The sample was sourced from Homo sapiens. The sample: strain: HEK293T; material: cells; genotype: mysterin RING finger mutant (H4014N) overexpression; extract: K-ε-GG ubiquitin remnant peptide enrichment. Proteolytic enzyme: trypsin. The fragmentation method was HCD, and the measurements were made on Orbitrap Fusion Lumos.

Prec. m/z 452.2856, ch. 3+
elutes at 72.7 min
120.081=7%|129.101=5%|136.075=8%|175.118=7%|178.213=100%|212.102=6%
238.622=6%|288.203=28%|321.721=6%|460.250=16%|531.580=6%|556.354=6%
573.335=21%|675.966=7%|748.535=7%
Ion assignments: 175.118 (y1); 288.203 (y2); 460.250 (y4); 556.354 (b4); 573.335 (y5)
First choice: LSK[+114.0429]LIILGDIR
Chance of being right: 0.99
PTMs: a diglycine remnant of ubiquitin on K3 | Chemical formula: C61H111N17O17 | Theoretical neutral mass: 1353.8344 Da | Mass error: +0.4 ppm | Cleavages seen: 5 of 10 | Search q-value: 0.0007 | Protein's organism: Homo sapiens | Residues whose order the peaks leave open: L1-L4, G8-D9